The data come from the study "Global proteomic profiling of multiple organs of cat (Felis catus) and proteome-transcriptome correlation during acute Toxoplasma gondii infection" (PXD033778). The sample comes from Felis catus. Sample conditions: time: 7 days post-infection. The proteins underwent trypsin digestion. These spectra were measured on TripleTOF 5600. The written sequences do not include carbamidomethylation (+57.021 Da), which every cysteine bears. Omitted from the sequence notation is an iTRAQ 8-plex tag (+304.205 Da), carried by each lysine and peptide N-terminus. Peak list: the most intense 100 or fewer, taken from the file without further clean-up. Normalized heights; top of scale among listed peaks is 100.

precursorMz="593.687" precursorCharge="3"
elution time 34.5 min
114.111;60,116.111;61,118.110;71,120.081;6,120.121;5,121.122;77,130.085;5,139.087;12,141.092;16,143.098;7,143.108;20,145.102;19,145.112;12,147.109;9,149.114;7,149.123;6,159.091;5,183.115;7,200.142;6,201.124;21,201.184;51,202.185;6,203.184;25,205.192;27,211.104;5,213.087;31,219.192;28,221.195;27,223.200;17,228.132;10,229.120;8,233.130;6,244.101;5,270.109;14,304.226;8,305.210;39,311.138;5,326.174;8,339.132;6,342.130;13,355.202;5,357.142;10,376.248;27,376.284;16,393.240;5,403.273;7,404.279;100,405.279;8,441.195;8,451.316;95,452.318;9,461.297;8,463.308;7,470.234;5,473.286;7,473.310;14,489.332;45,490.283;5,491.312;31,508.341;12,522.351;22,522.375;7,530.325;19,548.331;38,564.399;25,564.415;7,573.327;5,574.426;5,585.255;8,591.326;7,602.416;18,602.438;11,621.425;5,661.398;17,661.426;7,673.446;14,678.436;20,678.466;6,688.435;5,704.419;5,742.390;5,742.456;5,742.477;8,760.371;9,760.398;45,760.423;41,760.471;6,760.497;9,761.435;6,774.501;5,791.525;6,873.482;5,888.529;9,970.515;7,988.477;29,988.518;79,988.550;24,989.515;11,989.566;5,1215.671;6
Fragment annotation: 451.316 = y1 +K, 564.399 = y2 +L, 678.436 = y3 +N, 791.525 = y4 +L, 404.279 = b1 +V, 491.312 = b2 +S, 548.331 = b3 +G, 760.423 = b5 +PD, 873.482 = b6 +L, 988.518 = b7 +D, 661.426 = y3-NH3, 774.501 = y4-NH3, 888.529 = y5-H2O, 530.325 = b3-H2O, 742.390 = b5-H2O, 970.515 = b7-H2O, 376.284 = a1, 463.308 = a2, 270.109 = internal GPD, 441.195 = internal PDLD, 305.210 = whole tag, 114.111 = tag reporter, 116.111 = tag reporter, 118.110 = tag reporter, 120.121 = tag reporter, 121.122 = tag reporter, 405.279 = b1 13C, 452.318 = y1 13C, 989.515 = b7 13C
Best match: VSGPDLDLNLK
Reliability: secure
Other possibilities: none found
Formula: C65[13C]14H135N19[15N]2O24
Matched intensity: 50%
Bond coverage: 9 of 10
From protein: AHNAK nucleoprotein (AHNAK, A0ABI8ARF9)
Observed mass: 1778.039 Da